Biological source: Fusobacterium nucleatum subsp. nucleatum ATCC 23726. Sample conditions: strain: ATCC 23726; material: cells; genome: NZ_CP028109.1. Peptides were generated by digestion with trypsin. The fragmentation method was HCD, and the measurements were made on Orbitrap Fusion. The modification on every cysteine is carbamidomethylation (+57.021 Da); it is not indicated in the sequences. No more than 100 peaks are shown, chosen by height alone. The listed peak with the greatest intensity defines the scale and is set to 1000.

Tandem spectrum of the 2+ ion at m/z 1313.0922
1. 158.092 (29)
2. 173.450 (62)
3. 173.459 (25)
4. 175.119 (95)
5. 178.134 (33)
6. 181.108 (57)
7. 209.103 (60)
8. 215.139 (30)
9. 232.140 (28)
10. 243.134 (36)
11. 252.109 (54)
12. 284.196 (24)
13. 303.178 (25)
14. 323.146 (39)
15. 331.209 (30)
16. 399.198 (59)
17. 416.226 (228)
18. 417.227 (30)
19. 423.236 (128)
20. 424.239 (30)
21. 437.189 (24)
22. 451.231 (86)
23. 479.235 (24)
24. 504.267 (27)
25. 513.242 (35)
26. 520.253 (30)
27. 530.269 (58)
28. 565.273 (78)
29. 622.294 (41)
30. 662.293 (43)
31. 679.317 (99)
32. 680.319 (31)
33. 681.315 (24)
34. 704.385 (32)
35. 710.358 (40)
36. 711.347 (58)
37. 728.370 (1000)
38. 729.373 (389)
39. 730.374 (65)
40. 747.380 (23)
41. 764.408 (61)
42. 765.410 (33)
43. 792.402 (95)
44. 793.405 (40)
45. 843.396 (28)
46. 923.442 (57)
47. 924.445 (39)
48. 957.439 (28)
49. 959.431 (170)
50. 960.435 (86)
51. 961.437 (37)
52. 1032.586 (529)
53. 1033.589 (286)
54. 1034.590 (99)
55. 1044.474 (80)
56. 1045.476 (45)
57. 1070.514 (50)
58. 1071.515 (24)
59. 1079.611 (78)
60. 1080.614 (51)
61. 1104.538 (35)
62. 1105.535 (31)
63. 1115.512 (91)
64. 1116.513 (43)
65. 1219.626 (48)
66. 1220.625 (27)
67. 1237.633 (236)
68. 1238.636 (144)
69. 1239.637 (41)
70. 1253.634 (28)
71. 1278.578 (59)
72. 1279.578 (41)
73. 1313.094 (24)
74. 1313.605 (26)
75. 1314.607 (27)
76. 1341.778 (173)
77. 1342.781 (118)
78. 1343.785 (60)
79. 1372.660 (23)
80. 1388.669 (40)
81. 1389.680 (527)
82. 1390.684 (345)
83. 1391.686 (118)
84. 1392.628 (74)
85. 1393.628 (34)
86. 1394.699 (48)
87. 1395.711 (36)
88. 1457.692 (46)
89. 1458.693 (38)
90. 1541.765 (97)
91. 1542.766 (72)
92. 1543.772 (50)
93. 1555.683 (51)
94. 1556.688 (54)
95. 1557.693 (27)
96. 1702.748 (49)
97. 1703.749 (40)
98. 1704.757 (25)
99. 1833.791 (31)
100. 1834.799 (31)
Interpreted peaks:
| m/z | ion |
|---|---|
| 175.119 | y1 |
| 232.140 | y2 |
| 416.226 | y4 |
| 530.269 | y5 |
| 728.370 | y7 |
| 843.396 | y8 |
| 957.439 | y9 |
| 1044.474 | y10 |
| 1115.512 | y11 |
| 1278.578 | y12 |
| 1392.628 | y13 |
| 1555.683 | y14 |
| 1702.748 | y15 |
| 1833.791 | y16 |
| 243.134 | b2 |
| 451.231 | b4 |
| 565.273 | b5 |
| 622.294 | b6 |
| 679.317 | b7 |
| 792.402 | b8 |
| 923.442 | b9 |
| 1070.514 | b10 |
| 158.092 | y1-NH3 |
| 399.198 | y4-NH3 |
| 513.242 | y5-NH3 |
| 710.358 | y7-H2O |
| 711.347 | y7-NH3 |
| 662.293 | b7-NH3 |
| 215.139 | a2 |
| 423.236 | a4 |
| 764.408 | a8 |
| 1313.094 | precursor^2 |
| 181.108 | internal AH-CO |
| 209.103 | internal AH |
| 252.109 | internal HN |
| 323.146 | internal AHN |
| 417.227 | y4 iso1 |
| 424.239 | a4 iso1 |
| 680.319 | b7 iso1 |
| 729.373 | y7 iso1 |
| 730.374 | y7 iso2 |
| 765.410 | a8 iso1 |
| 793.405 | b8 iso1 |
| 924.445 | b9 iso1 |
| 1045.476 | y10 iso1 |
| 1071.515 | b10 iso1 |
| 1116.513 | y11 iso1 |
| 1279.578 | y12 iso1 |
| 1313.605 | precursor^2 iso1 |
| 1393.628 | y13 iso1 |
| 1556.688 | y14 iso1 |
| 1557.693 | y14 iso2 |
| 1703.749 | y15 iso1 |
| 1704.757 | y15 iso2 |
| 1834.799 | y16 iso1 |
Peptide: LEAHNGGLMFYNYASNDPTNPSGR
Assignment confidence: 99%
Mods: none | Formula: C113H165N33O38S | Precursor mass error: -0.6 ppm | Explained intensity: 50% | Bonds covered: 19 of 23 | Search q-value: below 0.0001 | Protein match: Autotransporter beta-domain protein (HMPREF0397_1283, D5RDJ8) | Order not shown by the fragments: L1-E2, A3-H4, P18-T19, P21-S22